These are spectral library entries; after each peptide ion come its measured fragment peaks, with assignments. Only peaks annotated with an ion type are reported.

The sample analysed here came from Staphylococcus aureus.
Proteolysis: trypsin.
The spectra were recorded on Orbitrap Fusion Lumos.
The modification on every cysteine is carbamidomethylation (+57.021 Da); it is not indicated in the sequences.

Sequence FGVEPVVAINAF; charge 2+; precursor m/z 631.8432
[120.0808,47] imm. F
[157.0971,6] int(GV)
[157.1335,18] int(AI-CO)
[166.0863,70] y1
[169.1336,14] int(PV-CO)
[185.1285,18] int(AI)
[186.0874,42] int(NA)
[197.1284,31] int(PV)
[205.0971,25] b2
[228.1345,25] int(IN)
[229.1180,8] int(VE)
[237.1235,33] y2
[286.1410,5] int(GVE)
[296.1972,41] int(PVV)
[299.1718,34] int(AIN)
[304.1658,31] b3
[326.1718,9] int(VEP)
[333.1557,6] y3-H2O
[334.1401,12] y3-NH3
[351.1666,11] y3
[367.2346,53] int(PVVA)
[370.2088,16] int(AINA)
[405.2131,10] a4
[425.2379,5] int(VEPV)
[433.2090,33] b4
[447.2242,6] y4-NH3
[480.3180,16] int(PVVAI)
[518.2634,8] y5-NH3
[530.2609,8] b5
[594.3618,10] int(PVVAIN)
[601.3334,5] a6
[617.3311,6] y6-NH3
[629.3299,43] b6
[728.3980,74] b7
[771.4417,9] a8
[799.4343,100] b8
[813.4481,11] y8-NH3
[912.5189,21] b9
[1026.5553,6] b10
Chance of being right: 99%